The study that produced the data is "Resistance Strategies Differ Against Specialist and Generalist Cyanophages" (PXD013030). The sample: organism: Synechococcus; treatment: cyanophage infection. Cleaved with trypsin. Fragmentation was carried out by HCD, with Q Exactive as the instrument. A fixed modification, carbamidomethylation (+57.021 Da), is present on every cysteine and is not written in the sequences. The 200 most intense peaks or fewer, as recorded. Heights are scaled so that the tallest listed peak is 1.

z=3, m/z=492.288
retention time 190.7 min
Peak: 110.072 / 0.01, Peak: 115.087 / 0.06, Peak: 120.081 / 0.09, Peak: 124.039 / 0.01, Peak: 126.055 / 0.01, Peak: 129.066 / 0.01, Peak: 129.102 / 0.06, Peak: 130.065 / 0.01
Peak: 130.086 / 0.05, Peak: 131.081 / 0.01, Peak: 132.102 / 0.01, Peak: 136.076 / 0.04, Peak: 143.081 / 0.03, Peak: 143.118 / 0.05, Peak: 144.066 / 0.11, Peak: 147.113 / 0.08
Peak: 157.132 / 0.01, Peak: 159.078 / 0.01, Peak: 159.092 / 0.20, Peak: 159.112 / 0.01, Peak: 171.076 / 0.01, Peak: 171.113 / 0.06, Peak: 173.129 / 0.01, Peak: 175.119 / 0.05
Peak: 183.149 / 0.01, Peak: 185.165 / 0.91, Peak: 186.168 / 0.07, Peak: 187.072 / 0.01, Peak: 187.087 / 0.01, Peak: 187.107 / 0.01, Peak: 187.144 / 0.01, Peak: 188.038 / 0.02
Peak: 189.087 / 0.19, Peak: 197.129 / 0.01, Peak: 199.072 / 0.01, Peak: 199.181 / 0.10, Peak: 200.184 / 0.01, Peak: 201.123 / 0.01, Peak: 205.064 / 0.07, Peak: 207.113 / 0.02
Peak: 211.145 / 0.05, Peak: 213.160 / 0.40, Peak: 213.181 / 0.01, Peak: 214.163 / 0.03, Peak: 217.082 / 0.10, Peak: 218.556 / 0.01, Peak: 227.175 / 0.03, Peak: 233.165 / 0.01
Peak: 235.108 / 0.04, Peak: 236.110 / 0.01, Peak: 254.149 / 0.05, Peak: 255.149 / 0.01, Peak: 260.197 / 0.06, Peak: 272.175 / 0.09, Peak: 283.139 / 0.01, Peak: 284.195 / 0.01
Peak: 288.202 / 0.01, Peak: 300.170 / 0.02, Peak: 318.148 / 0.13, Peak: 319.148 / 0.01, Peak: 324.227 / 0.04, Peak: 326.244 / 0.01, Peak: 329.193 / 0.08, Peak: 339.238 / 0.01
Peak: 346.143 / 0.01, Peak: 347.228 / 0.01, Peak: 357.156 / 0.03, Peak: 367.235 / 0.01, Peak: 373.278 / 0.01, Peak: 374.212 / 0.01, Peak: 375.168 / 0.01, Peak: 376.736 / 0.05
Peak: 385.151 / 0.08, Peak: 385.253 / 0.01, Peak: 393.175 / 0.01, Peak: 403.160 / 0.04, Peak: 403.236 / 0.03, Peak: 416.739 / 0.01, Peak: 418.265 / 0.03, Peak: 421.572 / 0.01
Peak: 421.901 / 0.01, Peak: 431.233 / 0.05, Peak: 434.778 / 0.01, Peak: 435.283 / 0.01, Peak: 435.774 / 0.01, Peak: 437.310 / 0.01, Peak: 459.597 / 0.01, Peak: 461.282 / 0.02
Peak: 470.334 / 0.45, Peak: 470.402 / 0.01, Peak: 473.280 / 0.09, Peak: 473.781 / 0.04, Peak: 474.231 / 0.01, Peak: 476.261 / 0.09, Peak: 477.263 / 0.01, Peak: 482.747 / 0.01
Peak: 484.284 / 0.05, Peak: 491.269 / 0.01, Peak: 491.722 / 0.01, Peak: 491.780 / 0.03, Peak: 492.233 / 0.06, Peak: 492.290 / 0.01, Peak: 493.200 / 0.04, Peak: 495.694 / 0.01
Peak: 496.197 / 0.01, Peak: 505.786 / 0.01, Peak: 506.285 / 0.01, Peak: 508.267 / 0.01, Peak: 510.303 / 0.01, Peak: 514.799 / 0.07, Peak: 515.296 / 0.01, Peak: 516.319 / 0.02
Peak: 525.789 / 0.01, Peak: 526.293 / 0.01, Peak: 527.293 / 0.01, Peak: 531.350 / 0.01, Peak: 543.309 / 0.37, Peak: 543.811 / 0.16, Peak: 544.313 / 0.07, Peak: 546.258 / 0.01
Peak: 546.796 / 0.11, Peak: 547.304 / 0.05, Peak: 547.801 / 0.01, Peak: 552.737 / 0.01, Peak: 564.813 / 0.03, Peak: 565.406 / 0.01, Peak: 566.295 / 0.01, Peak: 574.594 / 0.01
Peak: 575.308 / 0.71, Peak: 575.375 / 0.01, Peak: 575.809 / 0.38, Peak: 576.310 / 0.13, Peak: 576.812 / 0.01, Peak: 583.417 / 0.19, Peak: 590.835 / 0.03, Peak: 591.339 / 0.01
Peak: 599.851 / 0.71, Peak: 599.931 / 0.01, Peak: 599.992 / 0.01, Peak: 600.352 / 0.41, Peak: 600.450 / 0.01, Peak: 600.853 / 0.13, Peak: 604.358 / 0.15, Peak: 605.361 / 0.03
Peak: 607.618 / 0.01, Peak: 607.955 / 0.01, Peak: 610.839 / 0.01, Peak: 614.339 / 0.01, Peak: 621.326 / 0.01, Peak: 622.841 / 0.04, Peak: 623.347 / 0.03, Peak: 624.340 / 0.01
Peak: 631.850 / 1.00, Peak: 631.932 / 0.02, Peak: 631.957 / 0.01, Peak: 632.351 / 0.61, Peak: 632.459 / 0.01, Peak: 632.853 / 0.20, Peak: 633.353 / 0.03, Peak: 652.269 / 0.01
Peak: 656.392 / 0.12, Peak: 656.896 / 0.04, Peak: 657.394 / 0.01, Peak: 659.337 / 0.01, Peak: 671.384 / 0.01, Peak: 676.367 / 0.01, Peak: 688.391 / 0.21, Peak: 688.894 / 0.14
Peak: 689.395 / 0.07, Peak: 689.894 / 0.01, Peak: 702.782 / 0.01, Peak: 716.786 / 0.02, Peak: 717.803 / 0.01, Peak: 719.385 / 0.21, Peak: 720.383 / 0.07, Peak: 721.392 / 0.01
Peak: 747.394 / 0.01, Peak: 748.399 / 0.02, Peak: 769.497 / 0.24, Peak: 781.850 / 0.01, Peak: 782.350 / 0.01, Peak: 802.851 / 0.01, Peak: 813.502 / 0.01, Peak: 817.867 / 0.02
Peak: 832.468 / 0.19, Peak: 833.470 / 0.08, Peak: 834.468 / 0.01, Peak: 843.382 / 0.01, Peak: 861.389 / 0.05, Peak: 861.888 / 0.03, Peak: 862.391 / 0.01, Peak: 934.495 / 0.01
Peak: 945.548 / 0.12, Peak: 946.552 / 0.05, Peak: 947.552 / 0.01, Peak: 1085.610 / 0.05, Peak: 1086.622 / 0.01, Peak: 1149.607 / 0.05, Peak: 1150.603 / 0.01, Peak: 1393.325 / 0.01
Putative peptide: VLIGM[+15.9949]LLDKFGPR
Est. probability: 99%
Lower-ranked matches: none found
Elemental formula: C68H115N17O17S | Calculated monoisotopic mass: 1473.8378 Da | Matched intensity: 71% | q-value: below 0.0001 | Neutral mass: 1473.842 Da | Order not shown by the fragments: none
Assigned peaks: [(120.081, "imm. F"), (143.118, "internal IG-CO"), (171.113, "internal IG"), (175.119, "y1"), (185.165, "a2"), (186.168, "a2 iso1"), (199.181, "internal LI-CO"), (200.184, "internal LI-CO iso1"), (205.064, "internal GM[+15.9949]"), (213.160, "b2"), (214.163, "b2 iso1"), (227.175, "internal LI"), (272.175, "y2"), (284.195, "internal LIG"), (318.148, "internal IGM[+15.9949]"), (326.244, "b3"), (329.193, "y3"), (374.212, "internal M[+15.9949]LL"), (416.739, "y7 2+"), (421.572, "y11 3+"), (431.233, "internal LIGM[+15.9949]"), (473.280, "y8 2+"), (473.781, "y8 2+ iso1"), (476.261, "y4"), (477.263, "y4 iso1"), (492.290, "p 3+"), (514.799, "y9-CH4SO 2+"), (515.296, "y9-CH4SO 2+ iso1"), (543.309, "y10-CH4SO 2+"), (543.811, "y10-CH4SO 2+ iso1"), (544.313, "y10-CH4SO 2+ iso2"), (546.796, "y9 2+"), (575.308, "y10 2+"), (575.809, "y10 2+ iso1"), (576.310, "y10 2+ iso2"), (576.812, "y10 2+ iso3"), (599.851, "y11-CH4SO 2+"), (600.352, "y11-CH4SO 2+ iso1"), (600.853, "y11-CH4SO 2+ iso2"), (604.358, "y5"), (605.361, "y5 iso1"), (622.841, "y11-H2O 2+"), (623.347, "y11-H2O 2+ iso1"), (631.850, "y11 2+"), (632.351, "y11 2+ iso1"), (632.853, "y11 2+ iso2"), (633.353, "y11 2+ iso3"), (656.392, "y12-CH4SO 2+"), (656.896, "y12-CH4SO 2+ iso1"), (657.394, "y12-CH4SO 2+ iso2"), (688.391, "y12 2+"), (688.894, "y12 2+ iso1"), (689.395, "y12 2+ iso2"), (689.894, "y12 2+ iso3"), (719.385, "y6"), (720.383, "y6 iso1"), (721.392, "y6 iso2"), (832.468, "y7"), (833.470, "y7 iso1"), (834.468, "y7 iso2"), (945.548, "y8"), (946.552, "y8 iso1"), (947.552, "y8 iso2"), (1085.610, "y10-CH4SO"), (1086.622, "y10-CH4SO iso1"), (1149.607, "y10"), (1150.603, "y10 iso1")]